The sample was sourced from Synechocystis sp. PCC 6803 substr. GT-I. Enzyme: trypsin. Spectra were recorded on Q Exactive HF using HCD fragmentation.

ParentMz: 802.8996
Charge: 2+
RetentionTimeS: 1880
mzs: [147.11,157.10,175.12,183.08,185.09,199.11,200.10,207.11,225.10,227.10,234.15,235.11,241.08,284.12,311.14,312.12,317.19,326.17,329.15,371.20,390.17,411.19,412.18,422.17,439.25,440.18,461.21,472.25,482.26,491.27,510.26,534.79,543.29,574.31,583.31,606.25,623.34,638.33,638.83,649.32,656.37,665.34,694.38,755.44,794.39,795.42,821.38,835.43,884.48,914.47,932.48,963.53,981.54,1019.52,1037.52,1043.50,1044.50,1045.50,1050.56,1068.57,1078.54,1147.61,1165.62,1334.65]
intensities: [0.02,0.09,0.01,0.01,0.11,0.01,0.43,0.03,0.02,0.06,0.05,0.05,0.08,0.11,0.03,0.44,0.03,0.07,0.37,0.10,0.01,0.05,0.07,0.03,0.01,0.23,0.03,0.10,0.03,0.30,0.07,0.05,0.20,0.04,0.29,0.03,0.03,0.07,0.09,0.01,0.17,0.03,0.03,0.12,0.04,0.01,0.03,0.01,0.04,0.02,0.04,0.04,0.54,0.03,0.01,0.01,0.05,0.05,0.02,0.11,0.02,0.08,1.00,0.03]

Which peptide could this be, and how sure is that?
[Gln->pyro-Glu]-QEAQPSPEVIATHSK
How sure: 99%
Competing matches: none

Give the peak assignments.
147.11 [y1], 157.10 [int(PS-CO)], 185.09 [int(PS)], 199.11 [int(PE-CO)], 200.10 [int(AQ)], 225.10 [int(HS)], 227.10 [int(PE)], 234.15 [y2], 241.08 [b2], 284.12 [a3], 311.14 [int(EAQ-H2O)], 312.12 [b3], 326.17 [int(PEV)], 329.15 [int(EAQ)], 371.20 [y3], 411.19 [int(PSPE)], 412.18 [a4], 422.17 [b4-H2O], 439.25 [int(PEVI)], 440.18 [b4], 472.25 [y4], 482.26 [y9-H2O^2+], 491.27 [y9^2+], 510.26 [int(PSPEV)], 534.79 [y10^2+], 543.29 [y5], 574.31 [y11-H2O^2+], 583.31 [y11^2+], 606.25 [b6-H2O], 623.34 [int(PSPEVI)], 638.33 [y12-H2O^2+], 638.83 [y12-NH3^2+], 656.37 [y6], 755.44 [y7], 794.39 [prec-NH3^2+], 884.48 [y8], 963.53 [y9-H2O], 981.54 [y9], 1044.50 [b10-H2O], 1045.50 [b10-H2O 13C], 1050.56 [y10-H2O], 1068.57 [y10], 1147.61 [y11-H2O], 1165.62 [y11]

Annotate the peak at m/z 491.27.
The m/z 491.27 peak is y9^2+, meaning the last 9 residues (PEVIATHSK), charge 2+.

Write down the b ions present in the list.
b2, b3 and b4.

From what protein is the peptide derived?
DNA topoisomerase 4 subunit A (parC, P73077), residues 577 to 591.

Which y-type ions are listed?
y1, y2, y3, y4, y5, y6, y7, y8, y9, y10 and y11.